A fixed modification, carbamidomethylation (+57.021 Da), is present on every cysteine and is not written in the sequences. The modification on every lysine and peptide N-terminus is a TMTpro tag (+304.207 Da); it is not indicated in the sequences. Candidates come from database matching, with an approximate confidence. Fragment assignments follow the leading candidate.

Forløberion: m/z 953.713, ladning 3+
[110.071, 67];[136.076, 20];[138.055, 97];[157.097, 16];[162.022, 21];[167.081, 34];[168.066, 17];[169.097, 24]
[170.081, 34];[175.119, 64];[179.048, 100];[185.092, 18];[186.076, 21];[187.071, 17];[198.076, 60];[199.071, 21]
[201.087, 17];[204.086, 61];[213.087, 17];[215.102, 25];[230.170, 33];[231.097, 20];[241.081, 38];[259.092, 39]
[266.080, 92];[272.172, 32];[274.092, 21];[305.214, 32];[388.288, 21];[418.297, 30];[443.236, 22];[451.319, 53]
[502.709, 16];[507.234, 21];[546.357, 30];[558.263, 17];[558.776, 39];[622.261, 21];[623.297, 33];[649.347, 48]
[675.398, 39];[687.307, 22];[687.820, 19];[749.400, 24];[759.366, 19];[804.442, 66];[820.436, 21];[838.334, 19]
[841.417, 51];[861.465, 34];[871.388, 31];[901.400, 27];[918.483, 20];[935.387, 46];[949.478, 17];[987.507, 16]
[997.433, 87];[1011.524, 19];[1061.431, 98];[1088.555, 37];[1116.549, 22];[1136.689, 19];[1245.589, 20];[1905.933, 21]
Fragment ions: y1 +R = 175.119, y4 +GM(+15.99)Q = 507.234, y5 +D = 622.261, y7 +SE = 838.334, y8 +P = 935.387, b1 +L = 418.297, b2 +Q = 546.357, b3 +E = 675.398, b4 +E = 804.442, b5 +G = 861.465, b6 +G = 918.483, y4-CH4SO = 443.236, y5-CH4SO = 558.263, y6-CH4SO = 687.307, y8-CH4SO = 871.388, y9-H3PO4(2+) = 502.709, y10-H3PO4 = 1061.431, b7-H3PO4 = 987.507, b8-H3PO4 = 1116.549, b9-H3PO4 = 1245.589, intact tag = 305.214
Candidate sequences:
1. LQEEGGS(+79.97)EEEEVGS(+79.97)PSEDGM(+15.99)QR | 99%
Formula: C101[13C]7H174N28[15N]2O54P2S; Matched intensity: 31%; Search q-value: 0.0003; Precursor neutral mass: 2858.117 Da; Stretches of unproven order: S7-S14, S16-E17, G19-Q21

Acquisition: The analysed material came from Rattus norvegicus. Conditions of this sample: material: hippocampus; time: young adult (8 weeks old at start); extract: phosphopeptide enrichment; tmt mix: ethanol gavage and water gavage rats; fraction: 3. Digestion was done with trypsin. Measurements were performed with Q Exactive HF as the instrument.